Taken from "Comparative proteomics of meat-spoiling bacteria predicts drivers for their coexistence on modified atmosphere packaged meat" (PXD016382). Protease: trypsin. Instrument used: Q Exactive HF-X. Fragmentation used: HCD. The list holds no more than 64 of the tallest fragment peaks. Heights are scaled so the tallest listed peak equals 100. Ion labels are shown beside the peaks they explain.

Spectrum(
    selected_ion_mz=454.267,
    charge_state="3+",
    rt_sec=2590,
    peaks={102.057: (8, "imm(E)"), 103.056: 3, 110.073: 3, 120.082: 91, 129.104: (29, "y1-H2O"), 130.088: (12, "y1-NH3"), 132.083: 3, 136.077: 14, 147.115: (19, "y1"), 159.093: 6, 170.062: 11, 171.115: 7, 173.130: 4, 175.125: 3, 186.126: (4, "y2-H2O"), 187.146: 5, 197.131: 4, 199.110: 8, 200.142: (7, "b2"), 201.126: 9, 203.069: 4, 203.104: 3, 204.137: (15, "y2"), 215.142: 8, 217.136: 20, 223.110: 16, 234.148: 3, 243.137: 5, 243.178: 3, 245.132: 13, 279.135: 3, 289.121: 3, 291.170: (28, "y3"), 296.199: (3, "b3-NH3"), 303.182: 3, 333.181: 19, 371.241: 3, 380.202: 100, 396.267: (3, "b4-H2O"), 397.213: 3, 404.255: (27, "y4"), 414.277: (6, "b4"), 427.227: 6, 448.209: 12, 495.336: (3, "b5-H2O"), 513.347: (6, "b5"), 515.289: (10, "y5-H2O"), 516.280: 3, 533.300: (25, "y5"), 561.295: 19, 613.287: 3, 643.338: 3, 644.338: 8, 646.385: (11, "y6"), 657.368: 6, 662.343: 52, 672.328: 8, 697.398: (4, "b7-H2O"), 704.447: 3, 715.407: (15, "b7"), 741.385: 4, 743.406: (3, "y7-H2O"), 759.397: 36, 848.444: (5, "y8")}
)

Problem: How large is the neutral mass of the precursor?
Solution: 1359.779 Da, which is the difference m/z − 1.00728 multiplied by 3.

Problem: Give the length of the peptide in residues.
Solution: Length: 13 residues.

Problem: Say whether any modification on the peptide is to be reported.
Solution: No, nothing to report.

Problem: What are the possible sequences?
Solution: AKLTVSDLELSGK
ID confidence: 99%
Other possibilities: none in contention

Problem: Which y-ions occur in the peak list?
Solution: y1, y2, y3, y4, y5, y6 and y8.

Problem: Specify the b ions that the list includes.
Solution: b2, b4, b5 and b7.